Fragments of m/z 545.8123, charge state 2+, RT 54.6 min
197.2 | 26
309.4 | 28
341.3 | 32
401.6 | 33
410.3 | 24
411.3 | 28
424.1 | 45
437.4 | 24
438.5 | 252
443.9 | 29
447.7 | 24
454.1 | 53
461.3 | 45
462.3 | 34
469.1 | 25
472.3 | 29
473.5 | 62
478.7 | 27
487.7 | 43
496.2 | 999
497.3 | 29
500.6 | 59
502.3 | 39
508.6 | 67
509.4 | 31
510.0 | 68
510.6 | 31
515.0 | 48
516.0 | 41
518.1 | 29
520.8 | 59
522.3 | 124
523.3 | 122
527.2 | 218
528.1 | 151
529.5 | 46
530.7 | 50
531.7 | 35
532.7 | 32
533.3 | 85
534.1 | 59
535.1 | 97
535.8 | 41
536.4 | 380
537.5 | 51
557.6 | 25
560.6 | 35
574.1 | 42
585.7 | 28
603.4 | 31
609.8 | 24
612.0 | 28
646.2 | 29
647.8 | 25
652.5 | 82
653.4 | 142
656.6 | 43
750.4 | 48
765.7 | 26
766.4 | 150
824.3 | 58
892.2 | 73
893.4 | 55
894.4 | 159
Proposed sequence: VPQLNQMVR(+6)
Assignment confidence: high
Modified residues: a heavy SILAC label on R9 | Chemical formula: C40[13C]6H81N15O13S | Precursor error: +3.7 ppm | Organism: Mus musculus
Peak labels: b2 (197.2), y3 (411.3), b4 (438.5), y8^2+ (496.2), y4-17 (522.3), precursor-18^2+ (536.4), y5 (653.4), y6 (766.4), y7 (894.4)

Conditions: The sample derives from Mus musculus. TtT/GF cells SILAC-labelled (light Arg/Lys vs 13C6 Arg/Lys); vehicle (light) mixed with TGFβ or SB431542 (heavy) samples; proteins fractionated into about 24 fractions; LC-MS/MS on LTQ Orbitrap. Sample conditions: strain: TtT/GF; material: cultured cells; silac mix: vehicle (light) and SB431542 TGFβ receptor I inhibitor (heavy); fraction: fraction 24. The protein sample was treated with trypsin for digestion. The measurements were made on LTQ Orbitrap. Fragment m/z values are accurate only to about 0.5.